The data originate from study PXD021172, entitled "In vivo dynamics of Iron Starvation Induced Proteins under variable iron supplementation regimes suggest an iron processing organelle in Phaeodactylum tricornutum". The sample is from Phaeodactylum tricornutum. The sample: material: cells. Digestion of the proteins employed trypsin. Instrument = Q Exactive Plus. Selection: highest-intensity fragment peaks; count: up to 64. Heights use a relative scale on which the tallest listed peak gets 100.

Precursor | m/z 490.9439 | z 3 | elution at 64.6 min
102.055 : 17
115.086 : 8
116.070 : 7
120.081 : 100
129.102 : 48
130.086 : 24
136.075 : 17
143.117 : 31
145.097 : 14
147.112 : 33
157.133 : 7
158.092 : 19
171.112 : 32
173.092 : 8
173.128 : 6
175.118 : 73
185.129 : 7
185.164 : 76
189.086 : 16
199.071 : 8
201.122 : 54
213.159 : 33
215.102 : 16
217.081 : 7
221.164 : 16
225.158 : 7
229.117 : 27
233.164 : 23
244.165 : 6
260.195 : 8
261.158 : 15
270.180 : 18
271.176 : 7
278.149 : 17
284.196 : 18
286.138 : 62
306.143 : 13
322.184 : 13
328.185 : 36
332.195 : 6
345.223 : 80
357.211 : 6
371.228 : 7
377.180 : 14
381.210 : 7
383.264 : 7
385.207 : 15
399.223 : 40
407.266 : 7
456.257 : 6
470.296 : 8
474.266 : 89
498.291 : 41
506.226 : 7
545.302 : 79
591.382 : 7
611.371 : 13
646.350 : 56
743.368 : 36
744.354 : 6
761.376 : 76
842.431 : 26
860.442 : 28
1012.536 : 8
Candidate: VLDLGLVDTAEGLR, firm
Modified residues: none
Calculated mass: 1469.8090 Da
Bonds covered: 10 of 13
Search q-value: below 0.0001
From protein: Protein kinase domain-containing protein (PTTT1_LOCUS23417, A0A8J9SW98)
Location: 25-38
Observed mass: 1469.810 Da
Order not shown by the fragments: V1-L2, L4-G5, G12-L13
Explained peaks:
y4 474.266
y3 345.223
y5 545.302
y7 761.376
a2 185.164
y1 175.118
internal DLG 286.138
y6 646.350
internal LD-28 201.122
b5 498.291
internal LDLG 399.223
b3 328.185
y7-18 743.368
b2 213.159
internal LG 171.112
internal LG-28 143.117
y8 860.442
internal LD 229.117
y8-18 842.431
y1-17 158.092
internal LGL 284.196
internal GLV 270.180
imm(E) 102.055
internal DT-28 189.086
internal VD 215.102
internal GLVD 385.207
internal TA-28 145.097
b6 611.371
internal DT-18 199.071
a5 470.296
y10-18 1012.536
internal TA 173.092
internal DT 217.081
y2-17 271.176
internal LGLV 383.264
y4-18 456.257
y7-17 744.354